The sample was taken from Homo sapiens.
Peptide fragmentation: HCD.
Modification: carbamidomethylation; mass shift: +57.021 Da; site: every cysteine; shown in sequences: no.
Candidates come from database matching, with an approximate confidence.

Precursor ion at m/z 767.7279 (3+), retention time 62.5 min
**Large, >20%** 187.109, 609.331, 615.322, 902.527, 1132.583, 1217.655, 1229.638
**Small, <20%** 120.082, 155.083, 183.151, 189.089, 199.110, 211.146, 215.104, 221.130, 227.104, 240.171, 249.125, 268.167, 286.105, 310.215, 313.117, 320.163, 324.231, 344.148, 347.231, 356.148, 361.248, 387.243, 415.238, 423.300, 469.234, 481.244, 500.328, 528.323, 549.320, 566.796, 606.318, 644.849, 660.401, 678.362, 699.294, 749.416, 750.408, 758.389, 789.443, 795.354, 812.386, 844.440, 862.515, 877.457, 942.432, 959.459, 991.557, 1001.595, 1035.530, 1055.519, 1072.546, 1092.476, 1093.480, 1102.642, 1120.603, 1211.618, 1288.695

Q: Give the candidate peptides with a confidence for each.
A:
1) DVESNPGIFLPPGTQAEFNLR: confident, 99%

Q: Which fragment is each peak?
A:
| m/z | ion |
|---|---|
| 549.32 | y4 |
| 678.36 | y5 |
| 877.46 | y7 |
| 1035.53 | y9 |
| 1132.58 | y10 |
| 566.80 | y10(2+) |
| 1229.64 | y11 |
| 615.32 | y11(2+) |
| 215.10 | b2 |
| 344.15 | b3 |
| 699.29 | b7 |
| 812.39 | b8 |
| 959.46 | b9 |
| 1072.55 | b10 |
| 481.24 | y8-17(2+) |
| 1211.62 | y11-18 |
| 606.32 | y11-18(2+) |
| 795.35 | b8-17 |
| 942.43 | b9-17 |
| 1055.52 | b10-17 |
| 187.11 | a2 |
| 155.08 | internal-PG |
| 183.15 | internal-LP-28 |
| 211.15 | internal-LP |
| 268.17 | internal-PGI |
| 415.24 | internal-PGIF |
| 528.32 | internal-PGIFL |
| 120.08 | immonium F |

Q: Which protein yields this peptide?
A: Sex hormone-binding globulin (SHBG, P04278), residues 218 to 238.

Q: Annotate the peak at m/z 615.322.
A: The identity of the m/z 615.322 peak is y11(2+): the last 11 residues (PPGTQAEFNLR), charge 2+.